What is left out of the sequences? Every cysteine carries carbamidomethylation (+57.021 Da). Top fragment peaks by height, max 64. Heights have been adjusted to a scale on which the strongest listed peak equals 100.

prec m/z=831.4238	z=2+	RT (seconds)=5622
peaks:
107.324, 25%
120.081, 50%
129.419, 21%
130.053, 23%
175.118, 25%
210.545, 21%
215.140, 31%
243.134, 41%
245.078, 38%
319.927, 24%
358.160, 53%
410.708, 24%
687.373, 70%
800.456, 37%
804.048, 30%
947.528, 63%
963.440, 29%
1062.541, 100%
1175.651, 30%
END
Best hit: LEDEIDFLAQELAR [almost certain]
Chemical formula: C73H116N18O26
Calculated mass: 1660.8308 Da
Precursor error: +1.3 ppm
Explained intensity: 73%
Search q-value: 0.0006
Taxon: Homo sapiens
Order not fixed by the main ion series: L1-E2, A9-A13
What each peak is:
120.081 immonium F
175.118 y1
215.140 a2
243.134 b2
245.078 int. ED
358.160 b3
687.373 y6
800.456 y7
947.528 y8
1062.541 y9
1175.651 y10

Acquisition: In terms of species, the sample is from Homo sapiens. The sample: strain: VCaP; material: prostate cancer cell line. Proteins were digested with trypsin. Fragmentation was carried out by HCD, with Q Exactive Plus as the instrument.